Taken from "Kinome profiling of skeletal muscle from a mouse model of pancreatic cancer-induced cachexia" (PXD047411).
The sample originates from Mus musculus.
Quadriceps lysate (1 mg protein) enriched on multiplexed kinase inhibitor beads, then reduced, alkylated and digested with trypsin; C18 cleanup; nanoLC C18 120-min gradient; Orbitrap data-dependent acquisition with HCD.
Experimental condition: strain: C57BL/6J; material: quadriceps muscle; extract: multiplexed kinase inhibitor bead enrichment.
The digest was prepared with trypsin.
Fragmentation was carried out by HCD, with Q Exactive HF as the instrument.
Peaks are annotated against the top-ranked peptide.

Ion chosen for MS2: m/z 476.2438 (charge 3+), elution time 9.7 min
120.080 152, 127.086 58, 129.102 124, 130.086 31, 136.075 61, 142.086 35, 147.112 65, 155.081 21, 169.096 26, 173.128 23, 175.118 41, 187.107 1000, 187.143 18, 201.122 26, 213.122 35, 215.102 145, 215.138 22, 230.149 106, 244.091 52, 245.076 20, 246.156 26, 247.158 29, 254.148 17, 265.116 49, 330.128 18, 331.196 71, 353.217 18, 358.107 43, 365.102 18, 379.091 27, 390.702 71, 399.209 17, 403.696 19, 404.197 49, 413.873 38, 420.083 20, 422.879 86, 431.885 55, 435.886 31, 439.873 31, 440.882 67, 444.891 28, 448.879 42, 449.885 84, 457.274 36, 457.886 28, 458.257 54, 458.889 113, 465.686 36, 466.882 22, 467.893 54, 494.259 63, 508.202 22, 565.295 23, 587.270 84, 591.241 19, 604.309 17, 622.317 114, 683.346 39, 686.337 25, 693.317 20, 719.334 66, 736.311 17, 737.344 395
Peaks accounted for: 175.118 [y1 +R], 399.209 [y3 +HS], 587.270 [y5 +GM], 686.337 [y6 +V], 353.217 [b3-H2O]
First choice: KLEGGQQVGMHSR
Chance of being right: 0.90
Calculated monoisotopic mass: 1425.7147 Da
Precursor error: -3.6 ppm
Intensity explained: 4%
Cleavages seen: 4 of 12
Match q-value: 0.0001
Protein's organism: Mus musculus